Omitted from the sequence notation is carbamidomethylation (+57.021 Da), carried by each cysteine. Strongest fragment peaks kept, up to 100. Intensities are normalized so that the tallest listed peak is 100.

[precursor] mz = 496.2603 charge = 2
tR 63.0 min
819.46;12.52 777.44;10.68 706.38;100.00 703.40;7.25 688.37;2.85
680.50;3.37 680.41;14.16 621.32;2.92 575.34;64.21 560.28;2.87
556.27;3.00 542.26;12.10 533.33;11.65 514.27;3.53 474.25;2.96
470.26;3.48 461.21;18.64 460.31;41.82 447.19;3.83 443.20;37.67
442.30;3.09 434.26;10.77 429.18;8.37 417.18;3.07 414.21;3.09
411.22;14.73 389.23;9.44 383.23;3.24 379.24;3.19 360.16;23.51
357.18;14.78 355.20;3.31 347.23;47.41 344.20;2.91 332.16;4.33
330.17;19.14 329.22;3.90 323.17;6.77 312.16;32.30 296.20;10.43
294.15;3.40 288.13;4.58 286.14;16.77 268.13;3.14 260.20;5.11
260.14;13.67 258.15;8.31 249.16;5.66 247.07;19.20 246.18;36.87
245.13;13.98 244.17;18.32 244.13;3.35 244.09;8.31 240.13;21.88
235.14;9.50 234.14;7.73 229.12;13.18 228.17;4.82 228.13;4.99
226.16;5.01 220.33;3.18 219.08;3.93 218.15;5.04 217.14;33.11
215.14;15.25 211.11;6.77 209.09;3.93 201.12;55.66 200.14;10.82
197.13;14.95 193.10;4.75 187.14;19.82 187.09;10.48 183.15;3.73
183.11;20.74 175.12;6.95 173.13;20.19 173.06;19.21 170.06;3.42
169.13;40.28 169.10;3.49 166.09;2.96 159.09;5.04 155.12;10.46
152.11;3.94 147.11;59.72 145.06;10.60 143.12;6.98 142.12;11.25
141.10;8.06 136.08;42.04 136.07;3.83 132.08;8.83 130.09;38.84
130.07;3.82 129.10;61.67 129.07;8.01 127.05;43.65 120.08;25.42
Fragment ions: 147.11: y1, 246.18: y2, 347.23: y3, 460.31: y4, 575.34: y5, 706.38: y6, 819.46: y7, 173.06: b2, 286.14: b3, 417.18: b4, 129.10: y1-H2O, 130.09: y1-NH3, 228.17: y2-H2O, 329.22: y3-H2O, 442.30: y4-H2O, 688.37: y6-H2O, 268.13: b3-H2O, 145.06: a2, 258.15: a3, 312.16: internal DIT-H2O, 330.17: internal DIT, 360.16: internal DIM, 461.21: internal MDIT
First choice: GDIMDITVK (0.99)
Error: +0.5 ppm; Explained intensity: 43%; Cleavages seen: 7 of 8; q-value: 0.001; Measured neutral mass: 990.506 Da; Order not fixed by the main ion series: G1-D2

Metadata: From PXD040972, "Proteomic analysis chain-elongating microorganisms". Protein cleavage by trypsin. Acquired on Q Exactive with HCD.